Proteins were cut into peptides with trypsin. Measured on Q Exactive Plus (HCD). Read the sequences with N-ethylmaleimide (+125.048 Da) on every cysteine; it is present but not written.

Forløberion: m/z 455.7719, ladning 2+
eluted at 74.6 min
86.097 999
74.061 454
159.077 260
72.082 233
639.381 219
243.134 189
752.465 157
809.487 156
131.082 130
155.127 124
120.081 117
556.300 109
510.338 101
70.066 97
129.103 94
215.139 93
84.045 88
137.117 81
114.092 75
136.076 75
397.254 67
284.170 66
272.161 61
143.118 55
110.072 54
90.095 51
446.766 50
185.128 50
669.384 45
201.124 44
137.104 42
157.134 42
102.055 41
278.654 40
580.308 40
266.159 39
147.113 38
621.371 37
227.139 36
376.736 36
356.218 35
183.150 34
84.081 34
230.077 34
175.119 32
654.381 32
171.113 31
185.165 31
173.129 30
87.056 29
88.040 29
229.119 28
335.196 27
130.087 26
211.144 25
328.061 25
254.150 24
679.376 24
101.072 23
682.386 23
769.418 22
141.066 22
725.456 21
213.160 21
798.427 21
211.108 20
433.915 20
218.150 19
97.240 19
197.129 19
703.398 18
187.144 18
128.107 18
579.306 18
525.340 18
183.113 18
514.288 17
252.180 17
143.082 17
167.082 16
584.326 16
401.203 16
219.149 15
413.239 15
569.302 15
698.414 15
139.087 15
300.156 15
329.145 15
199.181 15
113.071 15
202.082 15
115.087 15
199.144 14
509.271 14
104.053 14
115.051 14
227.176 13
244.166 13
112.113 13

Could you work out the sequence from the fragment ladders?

With m/z 455.7719 and charge 2+, the precursor has a neutral mass of 909.529 Da.

y series read C-terminus first; origin at water plus a proton (19.018):
y1 155.127: +136.109 = K(+8.01)
y2 284.170: +129.043 = E
y3 397.254: +113.084 = L/I
y4 510.338: +113.084 = L/I
y5 639.381: +129.043 = E
y6 752.465: +113.084 = L/I
y7 809.487: +57.022 = G
Last y ion to MH+: 101.05 = T

b series, reading in from the N-terminus, initial value a proton (1.007):
b2 159.077: +158.070 = a gap consistent with A + S, or G + T
b3 272.161: +113.084 = L/I
b4 401.203: +129.042 = E
b5 514.288: +113.085 = L/I
Spacing between the final b ion and MH+ minus water: 378.24 = residues not identified by this step

The peptide that matches is TGLELLEK(+8.01), with a calculated mass of 909.526 Da. The ladders do not distinguish L from I.

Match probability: 99%
What each peak is:
m/z 74.061: a1+
m/z 84.045: imm. E-H2O
m/z 86.097: imm. L/I
m/z 102.055: imm. E
m/z 131.082: a2+
m/z 137.117: y1-H2O+
m/z 141.066: b2-H2O+
m/z 143.118: int. GL-CO
m/z 155.127: y1+
m/z 159.077: b2+
m/z 171.113: int. GL
m/z 199.181: int. LL-CO
m/z 215.139: int. LE-CO
m/z 227.176: int. LL
m/z 243.134: int. LE
m/z 244.166: a3+
m/z 254.150: b3-H2O+
m/z 266.159: y2-H2O+
m/z 272.161: b3+
m/z 284.170: y2+
m/z 300.156: int. GLE
m/z 356.218: int. LEL
m/z 376.736: y6++
m/z 397.254: y3+
m/z 401.203: b4+
m/z 413.239: int. GLEL
m/z 446.766: precursor-H2O++
m/z 510.338: y4+
m/z 514.288: b5+
m/z 621.371: y5-H2O+
m/z 639.381: y5+
m/z 752.465: y6+
m/z 809.487: y7+